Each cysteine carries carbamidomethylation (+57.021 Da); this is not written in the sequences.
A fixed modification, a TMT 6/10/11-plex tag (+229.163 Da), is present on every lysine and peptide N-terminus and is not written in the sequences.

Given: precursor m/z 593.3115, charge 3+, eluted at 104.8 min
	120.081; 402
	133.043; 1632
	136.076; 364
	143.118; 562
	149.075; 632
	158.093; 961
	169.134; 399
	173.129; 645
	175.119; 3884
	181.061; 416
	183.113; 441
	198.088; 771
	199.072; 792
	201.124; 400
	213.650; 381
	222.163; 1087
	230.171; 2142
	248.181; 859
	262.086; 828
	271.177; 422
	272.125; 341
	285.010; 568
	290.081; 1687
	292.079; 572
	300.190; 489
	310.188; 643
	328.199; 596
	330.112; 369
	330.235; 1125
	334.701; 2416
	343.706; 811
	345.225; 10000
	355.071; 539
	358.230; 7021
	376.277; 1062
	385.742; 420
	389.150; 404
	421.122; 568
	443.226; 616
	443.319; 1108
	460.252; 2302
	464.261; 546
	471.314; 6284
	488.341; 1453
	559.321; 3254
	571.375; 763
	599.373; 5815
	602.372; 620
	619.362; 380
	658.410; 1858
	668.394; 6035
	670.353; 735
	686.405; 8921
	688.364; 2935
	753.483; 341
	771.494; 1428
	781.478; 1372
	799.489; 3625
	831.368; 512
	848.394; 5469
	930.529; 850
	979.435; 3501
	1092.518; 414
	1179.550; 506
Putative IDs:
1. QIQSLMCEVDGLR [firm]
Modifications: only the fixed ones; Chemical formula: C71[13C]4H129N20[15N]O24S2; Theoretical neutral mass: 1776.9065 Da; Precursor error: +3.4 ppm; Bond coverage: 11 of 12; Taxon: Mus musculus; Observed mass: 1776.913 Da; Residues the ladder does not order: G11-L12
Identified fragments:
175.119,y1
345.225,y3
460.252,y4
559.321,y5
688.364,y6
848.394,y7
979.435,y8
1092.518,y9
1179.550,y10
358.230,b1
471.314,b2
599.373,b3
686.405,b4
799.489,b5
930.529,b6
158.093,y1-NH3
271.177,y2-NH3
328.199,y3-NH3
443.226,y4-NH3
670.353,y6-H2O
831.368,y7-NH3
668.394,b4-H2O
781.478,b5-H2O
330.235,a1
443.319,a2
571.375,a3
658.410,a4
771.494,a5
173.129,int(SL-CO)
183.113,int(SL-H2O)
201.124,int(SL)
262.086,int(CE-CO)
272.125,int(VDG)
290.081,int(CE)
292.079,int(MC)
389.150,int(CEV)
421.122,int(MCE)
133.043,imm. C(cam)
230.171,whole tag

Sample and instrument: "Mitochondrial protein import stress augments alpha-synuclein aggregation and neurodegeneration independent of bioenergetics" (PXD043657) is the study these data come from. Sample source (organism): Mus musculus. The sample: material: spinal cord, Triton X-100 insoluble fraction; extract: 0.5% Triton X-100 insoluble fraction. The proteins had been digested by trypsin. Acquisition instrument: Orbitrap Fusion Lumos.